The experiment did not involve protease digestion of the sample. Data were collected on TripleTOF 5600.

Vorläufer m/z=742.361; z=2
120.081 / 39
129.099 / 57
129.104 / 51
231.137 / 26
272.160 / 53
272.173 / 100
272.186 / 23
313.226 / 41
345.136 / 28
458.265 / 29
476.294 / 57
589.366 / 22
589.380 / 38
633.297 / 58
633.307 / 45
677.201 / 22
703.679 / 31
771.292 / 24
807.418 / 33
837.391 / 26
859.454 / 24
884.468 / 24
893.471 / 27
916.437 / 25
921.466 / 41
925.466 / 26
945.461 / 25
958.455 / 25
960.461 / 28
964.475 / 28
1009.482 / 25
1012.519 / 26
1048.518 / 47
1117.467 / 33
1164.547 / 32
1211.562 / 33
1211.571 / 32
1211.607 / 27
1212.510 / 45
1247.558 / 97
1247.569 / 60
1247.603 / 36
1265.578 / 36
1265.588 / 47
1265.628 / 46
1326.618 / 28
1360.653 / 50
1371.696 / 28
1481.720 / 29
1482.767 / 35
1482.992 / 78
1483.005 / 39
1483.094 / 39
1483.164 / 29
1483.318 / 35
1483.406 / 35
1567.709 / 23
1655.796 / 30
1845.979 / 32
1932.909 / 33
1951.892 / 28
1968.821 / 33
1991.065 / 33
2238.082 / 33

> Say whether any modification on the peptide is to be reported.
No, none.

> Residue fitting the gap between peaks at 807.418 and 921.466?
The two peaks differ by 114.048; this matches asparagine (N), residue mass 114.043.

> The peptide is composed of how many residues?
Length: 13 residues.

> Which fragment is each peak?
b3 313.226, b4 476.294, b5 589.366, b7 807.418, b8 921.466, b10 1164.547, b11 1265.588, b11^2 633.297, b4-18 458.265, b11-18 1247.569, b12-18 1360.653, a8 893.471

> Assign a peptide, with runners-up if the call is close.
LAKYICDNQDTIS [0.99]

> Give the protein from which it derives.
Albumin (ALB, P02769, Bos taurus), residues 283 to 295.

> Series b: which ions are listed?
b3, b4, b5, b7, b8, b10 and b11.

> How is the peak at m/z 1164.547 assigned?
m/z 1164.547 corresponds to b10, i.e. the first 10 residues (LAKYICDNQD), charge 1+.